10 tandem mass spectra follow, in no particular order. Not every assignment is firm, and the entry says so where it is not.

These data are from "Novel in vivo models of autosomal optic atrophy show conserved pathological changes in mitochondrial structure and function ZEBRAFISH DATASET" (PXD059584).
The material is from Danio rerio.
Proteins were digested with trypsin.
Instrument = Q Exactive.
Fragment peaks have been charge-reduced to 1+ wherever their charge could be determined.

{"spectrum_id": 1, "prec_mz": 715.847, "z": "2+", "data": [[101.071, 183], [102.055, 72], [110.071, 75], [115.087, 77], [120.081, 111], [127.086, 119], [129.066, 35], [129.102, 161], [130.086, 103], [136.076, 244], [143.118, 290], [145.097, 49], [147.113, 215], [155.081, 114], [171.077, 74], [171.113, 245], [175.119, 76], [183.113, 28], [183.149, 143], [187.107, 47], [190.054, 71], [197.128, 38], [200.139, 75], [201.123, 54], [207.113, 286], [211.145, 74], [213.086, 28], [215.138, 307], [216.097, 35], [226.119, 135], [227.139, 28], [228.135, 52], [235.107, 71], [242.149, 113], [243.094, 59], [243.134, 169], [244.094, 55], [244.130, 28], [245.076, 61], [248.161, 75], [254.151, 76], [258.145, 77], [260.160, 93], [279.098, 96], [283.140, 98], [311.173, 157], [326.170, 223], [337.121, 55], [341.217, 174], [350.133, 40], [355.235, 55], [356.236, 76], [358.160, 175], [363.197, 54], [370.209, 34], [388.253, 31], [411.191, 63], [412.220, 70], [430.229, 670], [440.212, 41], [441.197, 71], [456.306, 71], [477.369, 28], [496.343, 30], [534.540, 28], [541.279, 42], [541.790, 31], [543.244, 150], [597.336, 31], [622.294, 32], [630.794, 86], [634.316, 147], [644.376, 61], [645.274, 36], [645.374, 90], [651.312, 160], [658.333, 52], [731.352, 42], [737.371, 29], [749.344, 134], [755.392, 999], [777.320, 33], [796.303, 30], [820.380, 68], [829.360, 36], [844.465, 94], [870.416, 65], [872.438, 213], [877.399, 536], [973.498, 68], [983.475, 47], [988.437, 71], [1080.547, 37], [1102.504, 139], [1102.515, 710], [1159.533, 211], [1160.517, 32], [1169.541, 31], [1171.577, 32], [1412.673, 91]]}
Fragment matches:
  102.055 E immonium
  129.102 y1-H2O
  130.086 y1-NH3
  136.076 Y immonium
  147.113 y1
  207.113 a2
  235.107 b2
  248.161 y2
  350.133 b3
  658.333 y6
  737.371 y7-H2O
  755.392 y7
  870.416 y8
  1080.547 y10
Leading candidate: AYDPIDPPSEPTK at M+1 (confident, 99%)
Theoretical neutral mass: 1428.6773 Da | Share of listed intensity explained: 21% | Neutral mass: 1429.679 Da (M+1 peak)

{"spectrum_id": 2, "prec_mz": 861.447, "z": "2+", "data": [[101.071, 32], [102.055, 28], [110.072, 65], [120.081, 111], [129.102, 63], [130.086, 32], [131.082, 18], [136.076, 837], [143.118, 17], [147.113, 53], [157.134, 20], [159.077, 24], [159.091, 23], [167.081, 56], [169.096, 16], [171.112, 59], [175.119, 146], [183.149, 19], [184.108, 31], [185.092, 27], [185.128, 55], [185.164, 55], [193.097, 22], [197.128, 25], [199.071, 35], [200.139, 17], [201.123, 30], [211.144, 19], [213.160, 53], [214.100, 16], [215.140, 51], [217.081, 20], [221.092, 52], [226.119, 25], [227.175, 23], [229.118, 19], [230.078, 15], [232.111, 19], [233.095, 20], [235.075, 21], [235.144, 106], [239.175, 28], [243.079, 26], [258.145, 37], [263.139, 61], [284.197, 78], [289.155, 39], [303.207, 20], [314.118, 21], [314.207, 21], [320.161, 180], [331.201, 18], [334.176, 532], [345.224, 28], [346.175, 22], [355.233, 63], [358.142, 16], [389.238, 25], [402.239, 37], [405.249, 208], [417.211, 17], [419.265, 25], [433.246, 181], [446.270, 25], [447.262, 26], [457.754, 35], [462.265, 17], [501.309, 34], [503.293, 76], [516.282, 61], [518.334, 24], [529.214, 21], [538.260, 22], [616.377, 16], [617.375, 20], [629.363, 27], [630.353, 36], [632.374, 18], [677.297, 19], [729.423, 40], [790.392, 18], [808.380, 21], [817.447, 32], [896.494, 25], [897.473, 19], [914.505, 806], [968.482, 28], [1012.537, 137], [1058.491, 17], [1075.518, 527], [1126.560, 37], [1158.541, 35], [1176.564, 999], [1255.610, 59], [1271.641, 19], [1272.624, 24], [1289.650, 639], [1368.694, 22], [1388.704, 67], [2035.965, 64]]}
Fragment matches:
  131.082 GT-CO internal
  136.076 Y immonium
  143.118 a2
  159.077 GT internal
  167.081 PS-H2O internal
  171.112 b2
  175.119 y1
  185.092 PS internal
  185.164 VL-CO internal
  193.097 GY-CO internal
  197.128 LT-H2O internal
  201.123 N[+0.9840]L-CO internal
  213.160 VL internal
  215.140 LT internal
  221.092 GY internal
  229.118 N[+0.9840]L internal
  235.144 YV-CO internal
  263.139 YV internal
  314.207 VLT internal
  320.161 GYV internal
  334.176 b3
  345.224 y3
  405.249 a4
  433.246 b4
  446.270 y4
  503.293 y5
  538.260 y10++
  616.377 y6
  629.363 b6-H2O
  897.473 y9-H2O
  1058.491 y10-NH3
  1075.518 y10
  1176.564 y11
  1271.641 y12-H2O
  1272.624 y12-NH3
  1289.650 y12
  1388.704 y13
Leading candidate: LGYVLTC[+57.0215]PSN[+0.9840]LGTGLR (tentative, 60%)
Neutral mass: 1720.879 Da

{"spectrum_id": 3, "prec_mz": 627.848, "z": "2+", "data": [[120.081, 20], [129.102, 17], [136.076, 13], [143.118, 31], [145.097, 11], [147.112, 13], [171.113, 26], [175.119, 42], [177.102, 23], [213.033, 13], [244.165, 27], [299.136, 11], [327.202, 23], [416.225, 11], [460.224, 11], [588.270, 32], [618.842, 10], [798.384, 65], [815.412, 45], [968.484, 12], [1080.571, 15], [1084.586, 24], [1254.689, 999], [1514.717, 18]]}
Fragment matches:
  143.118 a2
  171.113 b2
  175.119 y1
  327.202 b4
  618.842 precursor-H2O++
  798.384 y7-NH3
  815.412 y7
  968.484 y9-NH3
  1080.571 b11
  1084.586 y10
  1254.689 precursor
Leading candidate: GIVGLP[+15.9949]GQRGER (doubtful, 35%)
Neutral mass: 1253.681 Da

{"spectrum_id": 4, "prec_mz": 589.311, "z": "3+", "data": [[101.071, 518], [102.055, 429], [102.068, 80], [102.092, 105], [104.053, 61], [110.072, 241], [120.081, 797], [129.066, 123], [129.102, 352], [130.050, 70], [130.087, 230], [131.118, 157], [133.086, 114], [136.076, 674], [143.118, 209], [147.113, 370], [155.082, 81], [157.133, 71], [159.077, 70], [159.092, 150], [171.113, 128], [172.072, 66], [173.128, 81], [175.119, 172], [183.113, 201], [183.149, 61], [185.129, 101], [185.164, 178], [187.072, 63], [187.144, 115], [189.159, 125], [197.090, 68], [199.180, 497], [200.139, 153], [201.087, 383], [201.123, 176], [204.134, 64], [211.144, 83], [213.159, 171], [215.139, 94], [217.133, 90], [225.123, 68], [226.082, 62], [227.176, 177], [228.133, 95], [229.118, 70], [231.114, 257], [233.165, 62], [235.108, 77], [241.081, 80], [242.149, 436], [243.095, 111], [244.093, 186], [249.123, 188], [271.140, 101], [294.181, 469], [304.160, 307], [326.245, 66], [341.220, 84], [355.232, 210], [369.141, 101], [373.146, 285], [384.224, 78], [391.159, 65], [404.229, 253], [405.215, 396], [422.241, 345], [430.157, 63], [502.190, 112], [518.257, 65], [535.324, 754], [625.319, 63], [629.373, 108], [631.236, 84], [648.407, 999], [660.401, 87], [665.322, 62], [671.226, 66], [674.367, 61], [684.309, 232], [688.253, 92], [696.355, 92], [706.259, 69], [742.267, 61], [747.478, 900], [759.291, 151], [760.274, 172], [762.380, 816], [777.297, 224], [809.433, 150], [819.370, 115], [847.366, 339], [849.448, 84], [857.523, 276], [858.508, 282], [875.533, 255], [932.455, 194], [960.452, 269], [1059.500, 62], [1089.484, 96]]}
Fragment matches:
  101.071 Q immonium
  102.055 a1
  120.081 F immonium
  129.102 y1-H2O
  130.087 y1-NH3
  147.113 y1
  242.149 GAL internal
  249.123 a2
  294.181 y2
  326.245 VLI internal
  341.220 LQV internal
  355.232 LIQ internal
  373.146 b3-H2O
  391.159 b3
  404.229 y3-H2O
  405.215 y3-NH3
  422.241 y3
  430.157 NEEG internal
  502.190 b4-H2O
  535.324 y4
  631.236 b5-H2O
  648.407 y5
  688.253 b6-H2O
  706.259 b6
  747.478 y6
  759.291 b7-H2O
  760.274 b7-NH3
  777.297 b7
  809.433 y14-H2O++
  858.508 y7-NH3
  875.533 y7
Leading candidate: EFNEEGALQVLIQFK at M+1 (tentative, 50%); EFNEEGALQVLLQFK at M+1 (tentative, 50%)
Mass alone cannot separate the I and L versions.
Neutral mass: 1764.911 Da (M+1 peak)

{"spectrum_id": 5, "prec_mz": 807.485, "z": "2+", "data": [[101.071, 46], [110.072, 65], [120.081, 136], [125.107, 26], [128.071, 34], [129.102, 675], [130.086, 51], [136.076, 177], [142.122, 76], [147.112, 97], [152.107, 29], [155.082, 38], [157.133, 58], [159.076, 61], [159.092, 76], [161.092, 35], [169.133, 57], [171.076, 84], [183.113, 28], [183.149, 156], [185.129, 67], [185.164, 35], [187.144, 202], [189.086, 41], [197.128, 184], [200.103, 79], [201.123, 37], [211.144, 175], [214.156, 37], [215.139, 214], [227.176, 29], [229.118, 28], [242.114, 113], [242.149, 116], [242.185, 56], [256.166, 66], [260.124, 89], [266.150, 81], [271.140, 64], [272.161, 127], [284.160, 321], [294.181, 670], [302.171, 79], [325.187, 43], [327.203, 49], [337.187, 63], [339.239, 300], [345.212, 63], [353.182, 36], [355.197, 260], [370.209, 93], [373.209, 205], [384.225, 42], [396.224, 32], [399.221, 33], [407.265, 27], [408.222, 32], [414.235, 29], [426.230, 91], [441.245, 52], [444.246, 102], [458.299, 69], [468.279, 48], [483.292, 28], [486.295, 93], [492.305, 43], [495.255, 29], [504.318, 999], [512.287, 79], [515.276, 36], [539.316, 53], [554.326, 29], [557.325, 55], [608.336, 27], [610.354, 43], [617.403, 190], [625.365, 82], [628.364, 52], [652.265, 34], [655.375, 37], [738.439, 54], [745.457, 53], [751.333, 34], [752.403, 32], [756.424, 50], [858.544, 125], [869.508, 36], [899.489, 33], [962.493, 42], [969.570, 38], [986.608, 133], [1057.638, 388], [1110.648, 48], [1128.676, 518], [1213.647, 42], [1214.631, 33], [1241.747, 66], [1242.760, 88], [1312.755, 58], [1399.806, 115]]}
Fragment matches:
  101.071 Q immonium
  120.081 F immonium
  157.133 AL-CO internal
  159.076 SA internal
  161.092 TS-CO internal
  171.076 TS-H2O internal
  183.149 IP-CO internal
  185.129 AL internal
  187.144 a2
  189.086 TS internal
  197.128 b2-H2O
  200.103 AQ internal
  211.144 IP internal
  214.156 QL-CO internal
  215.139 b2
  242.114 TSA-H2O internal
  242.149 QL internal
  242.185 IK internal
  256.166 ALA internal
  260.124 TSA internal
  271.140 AAQ internal
  272.161 SAL internal
  284.160 b3-H2O
  294.181 y2
  302.171 b3
  327.203 ALAA internal
  339.239 PIK internal
  345.212 a4
  355.197 b4-H2O
  370.209 QLQ internal
  373.209 b4
  384.225 LAAQ internal
  407.265 y3
  441.245 AQLQ internal
  458.299 a5
  468.279 b5-H2O
  483.292 QLQI internal
  486.295 b5
  504.318 y4
  539.316 b6-H2O
  557.325 b6
  610.354 b7-H2O
  617.403 y5
  628.364 b7
  745.457 y6
  756.424 b8
  858.544 y7
  869.508 b9
  969.570 y8-NH3
  986.608 y8
  1057.638 y9
  1110.648 b11
  1128.676 y10
  1241.747 y11
  1242.760 y11 13C
Leading candidate: LTSALAAQLQIPIKF (confident, 99%)
Theoretical neutral mass: 1612.9552 Da | Share of listed intensity explained: 72% | Neutral mass: 1612.955 Da | Termini: one end was not made by the enzyme

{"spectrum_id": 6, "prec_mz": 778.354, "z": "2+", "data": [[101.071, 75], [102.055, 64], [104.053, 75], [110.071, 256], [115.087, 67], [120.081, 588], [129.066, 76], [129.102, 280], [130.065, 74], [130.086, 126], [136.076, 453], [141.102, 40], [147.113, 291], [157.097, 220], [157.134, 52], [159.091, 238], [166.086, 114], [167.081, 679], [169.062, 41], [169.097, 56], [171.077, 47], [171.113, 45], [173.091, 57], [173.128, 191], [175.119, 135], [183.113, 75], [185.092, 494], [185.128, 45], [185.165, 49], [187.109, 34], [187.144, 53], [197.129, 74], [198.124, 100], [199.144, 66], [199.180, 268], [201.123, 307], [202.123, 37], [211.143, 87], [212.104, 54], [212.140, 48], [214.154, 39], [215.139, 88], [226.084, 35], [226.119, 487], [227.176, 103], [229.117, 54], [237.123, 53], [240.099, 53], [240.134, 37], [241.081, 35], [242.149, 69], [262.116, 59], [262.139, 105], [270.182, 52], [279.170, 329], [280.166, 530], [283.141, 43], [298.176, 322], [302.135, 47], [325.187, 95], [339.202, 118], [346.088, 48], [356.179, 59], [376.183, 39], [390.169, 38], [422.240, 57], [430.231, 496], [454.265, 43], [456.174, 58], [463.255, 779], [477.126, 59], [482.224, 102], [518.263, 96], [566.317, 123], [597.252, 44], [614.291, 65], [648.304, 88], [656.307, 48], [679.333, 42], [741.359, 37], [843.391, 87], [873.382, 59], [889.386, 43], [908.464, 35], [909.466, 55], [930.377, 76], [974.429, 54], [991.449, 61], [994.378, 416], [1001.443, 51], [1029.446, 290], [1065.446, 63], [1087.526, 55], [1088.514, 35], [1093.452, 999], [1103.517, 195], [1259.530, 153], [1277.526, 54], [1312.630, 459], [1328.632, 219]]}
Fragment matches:
  102.055 E immonium
  104.053 M immonium
  120.081 F immonium
  166.086 y1
  212.140 b2-CH4SO
  279.170 y2
  280.166 PSL-H2O internal
  298.176 PSL internal
  346.088 DDD internal
  390.169 M[+15.9949]EI internal
  454.265 b4-CH4SO
  463.255 y4
  477.126 MDDD internal
  518.263 b4
  889.386 y8-H2O
  994.378 b8
  1029.446 b9-CH4SO
  1093.452 b9
  1259.530 b11-H2O
  1277.526 b11
Leading candidate: KM[+15.9949]EIMDDDVPSLF (leaning, 65%)
Neutral mass: 1554.693 Da

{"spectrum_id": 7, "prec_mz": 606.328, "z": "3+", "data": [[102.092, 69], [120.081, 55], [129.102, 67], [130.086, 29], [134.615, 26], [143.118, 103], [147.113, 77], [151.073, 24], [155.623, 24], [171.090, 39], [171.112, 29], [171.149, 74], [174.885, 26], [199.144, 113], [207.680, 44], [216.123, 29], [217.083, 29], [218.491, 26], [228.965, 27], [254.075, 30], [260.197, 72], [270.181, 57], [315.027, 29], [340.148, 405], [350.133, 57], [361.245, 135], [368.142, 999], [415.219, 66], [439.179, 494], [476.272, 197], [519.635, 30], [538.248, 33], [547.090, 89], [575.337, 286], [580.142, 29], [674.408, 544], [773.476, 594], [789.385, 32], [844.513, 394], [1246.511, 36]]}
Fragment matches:
  129.102 y1-H2O
  130.086 y1-NH3
  143.118 AV-CO internal
  147.113 y1
  171.112 AV internal
  171.149 VV-CO internal
  199.144 VV internal
  217.083 DT internal
  260.197 y2
  270.181 AVV internal
  361.245 y3
  415.219 VVDT internal
  476.272 y4
  575.337 y5
  674.408 y6
  773.476 y7
  844.513 y8
Leading candidate: QAEDEKGTIAVVVDTLK at M+1 (confident, 99%)
Theoretical neutral mass: 1814.9626 Da | Share of listed intensity explained: 52% | Neutral mass: 1815.962 Da (M+1 peak)

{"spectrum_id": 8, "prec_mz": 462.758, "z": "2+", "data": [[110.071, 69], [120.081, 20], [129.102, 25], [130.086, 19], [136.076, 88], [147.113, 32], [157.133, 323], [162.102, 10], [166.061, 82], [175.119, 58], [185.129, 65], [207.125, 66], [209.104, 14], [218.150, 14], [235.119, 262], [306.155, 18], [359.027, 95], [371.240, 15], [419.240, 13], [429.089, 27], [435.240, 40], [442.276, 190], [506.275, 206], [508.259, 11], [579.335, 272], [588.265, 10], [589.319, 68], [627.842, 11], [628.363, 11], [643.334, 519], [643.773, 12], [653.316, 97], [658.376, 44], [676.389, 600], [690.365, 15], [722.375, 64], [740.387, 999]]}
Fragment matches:
  110.071 H immonium
  157.133 a2
  175.119 y1
  185.129 b2
  207.125 PH-CO internal
  235.119 PH internal
  306.155 y2
  419.240 b4
  506.275 b5
  643.334 y5
  722.375 y6-H2O
  740.387 y6
Leading candidate: AIPHSIMR (confident, 99%)
Theoretical neutral mass: 923.5011 Da | Share of listed intensity explained: 59% | Neutral mass: 923.501 Da | Termini: one end was not made by the enzyme

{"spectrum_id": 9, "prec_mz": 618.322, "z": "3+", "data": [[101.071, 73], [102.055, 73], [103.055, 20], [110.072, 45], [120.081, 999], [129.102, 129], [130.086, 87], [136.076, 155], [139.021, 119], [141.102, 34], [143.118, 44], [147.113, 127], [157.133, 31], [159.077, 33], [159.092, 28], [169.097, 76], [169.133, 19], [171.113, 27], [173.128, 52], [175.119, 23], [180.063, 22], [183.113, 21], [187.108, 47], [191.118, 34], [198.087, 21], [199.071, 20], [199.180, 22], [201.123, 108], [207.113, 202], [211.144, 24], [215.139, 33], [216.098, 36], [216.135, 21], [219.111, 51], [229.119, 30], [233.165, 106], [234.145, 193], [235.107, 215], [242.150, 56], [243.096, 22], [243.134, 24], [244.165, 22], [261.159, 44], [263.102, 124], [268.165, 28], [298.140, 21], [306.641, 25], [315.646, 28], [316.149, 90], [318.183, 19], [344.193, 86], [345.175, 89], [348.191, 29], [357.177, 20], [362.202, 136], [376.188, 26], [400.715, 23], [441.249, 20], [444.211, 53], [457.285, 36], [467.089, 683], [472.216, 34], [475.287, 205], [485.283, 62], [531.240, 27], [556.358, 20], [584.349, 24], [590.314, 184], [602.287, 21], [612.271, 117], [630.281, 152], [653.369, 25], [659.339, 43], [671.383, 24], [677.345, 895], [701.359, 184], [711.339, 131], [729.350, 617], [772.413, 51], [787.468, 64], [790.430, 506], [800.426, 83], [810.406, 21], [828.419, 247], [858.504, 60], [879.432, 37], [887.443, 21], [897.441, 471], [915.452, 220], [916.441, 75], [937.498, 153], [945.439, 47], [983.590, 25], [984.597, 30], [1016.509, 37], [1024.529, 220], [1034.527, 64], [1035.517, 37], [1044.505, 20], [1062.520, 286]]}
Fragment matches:
  101.071 Q immonium
  102.055 a1
  120.081 F immonium
  129.102 y1-H2O
  130.086 y1-NH3
  143.118 AV-CO internal
  147.113 y1
  159.077 SA internal
  169.097 VS-H2O internal
  171.113 AV internal
  173.128 LS-CO internal
  183.113 LS-H2O internal
  187.108 VS internal
  198.087 QS-H2O internal
  201.123 LS internal
  207.113 SF-CO internal
  216.098 QS internal
  216.135 y2-H2O
  229.119 DI internal
  233.165 FL-CO internal
  234.145 y2
  235.107 SF internal
  242.150 IQ internal
  261.159 FL internal
  298.140 LSD-H2O internal
  306.641 b6-H2O++
  315.646 b6++
  316.149 LSD internal
  344.193 y3-H2O
  345.175 y3-NH3
  348.191 SFL internal
  357.177 DIQ internal
  362.202 y3
  444.211 SDIQ internal
  472.216 b4
  475.287 y4
  590.314 y5
  602.287 a6
  612.271 b6-H2O
  630.281 b6
  659.339 y6-H2O
  677.345 y6
  701.359 a7
  711.339 b7-H2O
  729.350 b7
  772.413 y7-H2O
  790.430 y7
  800.426 a8
  810.406 b8-H2O
  828.419 b8
  897.441 b9-H2O
  915.452 b9
  937.498 y8
  1024.529 y9
  1034.527 a10
  1044.505 b10-H2O
  1062.520 b10
Leading candidate: EDARSAVVSFLSDIQSK at M+1 (confident, 99%)
Theoretical neutral mass: 1850.9374 Da | Share of listed intensity explained: 78% | Neutral mass: 1851.944 Da (M+1 peak)

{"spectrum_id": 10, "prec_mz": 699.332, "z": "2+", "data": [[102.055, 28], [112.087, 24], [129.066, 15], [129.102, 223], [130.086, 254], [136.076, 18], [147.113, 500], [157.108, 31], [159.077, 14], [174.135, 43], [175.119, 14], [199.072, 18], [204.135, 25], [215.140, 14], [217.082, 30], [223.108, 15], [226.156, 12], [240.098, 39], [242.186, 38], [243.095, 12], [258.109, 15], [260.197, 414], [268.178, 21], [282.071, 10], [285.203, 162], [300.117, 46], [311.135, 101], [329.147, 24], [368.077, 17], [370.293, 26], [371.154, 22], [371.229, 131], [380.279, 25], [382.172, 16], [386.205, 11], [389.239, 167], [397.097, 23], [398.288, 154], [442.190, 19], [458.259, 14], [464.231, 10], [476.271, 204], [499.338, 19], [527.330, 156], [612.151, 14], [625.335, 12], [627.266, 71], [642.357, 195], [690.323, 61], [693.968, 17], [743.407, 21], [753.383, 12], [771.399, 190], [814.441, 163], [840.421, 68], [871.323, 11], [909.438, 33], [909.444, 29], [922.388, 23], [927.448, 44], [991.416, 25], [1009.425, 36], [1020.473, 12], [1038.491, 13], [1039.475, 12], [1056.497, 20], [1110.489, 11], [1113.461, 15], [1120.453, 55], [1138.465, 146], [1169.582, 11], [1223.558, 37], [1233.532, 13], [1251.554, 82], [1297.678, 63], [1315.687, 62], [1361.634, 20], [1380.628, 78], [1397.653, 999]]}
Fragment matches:
  102.055 E immonium
  112.087 R-NH3 immonium
  129.102 y1-H2O
  130.086 y1-NH3
  147.113 y1
  199.072 SE-H2O internal
  217.082 SE internal
  242.186 y2-H2O
  260.197 y2
  268.178 b2-NH3
  285.203 b2
  368.077 EC[+47.9847]S internal
  370.293 a3
  371.229 y3-H2O
  380.279 b3-H2O
  386.205 b6++
  389.239 y3
  398.288 b3
  458.259 y4-H2O
  476.271 y4
  499.338 a4
  527.330 b4
  625.335 b5-NH3
  627.266 y5
  642.357 b5
  690.323 precursor-H2O++
  743.407 a6
  753.383 b6-H2O
  771.399 b6
  922.388 b7
  991.416 b8-H2O
  1009.425 b8
  1113.461 y9
  1120.453 b9-H2O
  1138.465 b9
  1223.558 a10
  1233.532 b10-H2O
  1251.554 b10
  1397.653 precursor
Leading candidate: RKLEDEC[+47.9847]SELK (fairly confident, 90%)
Theoretical neutral mass: 1396.6504 Da | Share of listed intensity explained: 79% | Neutral mass: 1396.649 Da